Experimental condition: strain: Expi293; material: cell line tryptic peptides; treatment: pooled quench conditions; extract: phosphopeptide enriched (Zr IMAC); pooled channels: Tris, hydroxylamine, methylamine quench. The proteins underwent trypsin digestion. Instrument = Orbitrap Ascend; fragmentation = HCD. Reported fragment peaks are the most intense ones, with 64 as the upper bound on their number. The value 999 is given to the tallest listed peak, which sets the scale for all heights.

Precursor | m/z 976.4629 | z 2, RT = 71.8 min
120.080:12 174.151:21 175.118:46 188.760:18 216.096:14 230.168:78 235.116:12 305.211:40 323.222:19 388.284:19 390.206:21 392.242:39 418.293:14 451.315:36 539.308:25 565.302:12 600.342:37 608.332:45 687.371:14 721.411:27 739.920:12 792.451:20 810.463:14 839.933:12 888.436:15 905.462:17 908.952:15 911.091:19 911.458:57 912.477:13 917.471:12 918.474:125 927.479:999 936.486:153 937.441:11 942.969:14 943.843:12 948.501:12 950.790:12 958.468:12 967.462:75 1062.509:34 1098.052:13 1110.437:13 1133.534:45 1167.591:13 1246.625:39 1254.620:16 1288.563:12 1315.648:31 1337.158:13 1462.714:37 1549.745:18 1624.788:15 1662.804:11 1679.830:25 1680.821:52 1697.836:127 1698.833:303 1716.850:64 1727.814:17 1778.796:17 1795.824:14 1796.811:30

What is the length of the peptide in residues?
The peptide has 15 residues.

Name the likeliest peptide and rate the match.
(+304.21)-SFS(+79.97)LASSSNSPISQR, 99%

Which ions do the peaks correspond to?
precursor-H3PO4++ at 927.479 | precursor-H2O++ at 967.462 | y1 at 175.118 | y11 at 1133.534 | b3-H3PO4 at 608.332 | intact tag at 305.211 | b1 at 392.242 | y12 at 1246.625 | y14-H3PO4 at 1462.714 | y5 at 600.342 | y10 at 1062.509 | y13-H3PO4 at 1315.648 | b4-H3PO4 at 721.411 | b14-H3PO4 at 1679.830 | b2 at 539.308 | y3 at 390.206 | b5-H3PO4 at 792.451 | b10-H3PO4 at 1254.620 | y8 at 888.436 | y6 at 687.371 | int(SQ) at 216.096 | b9-H3PO4 at 1167.591 | imm(F) at 120.080

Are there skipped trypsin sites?
No missed sites.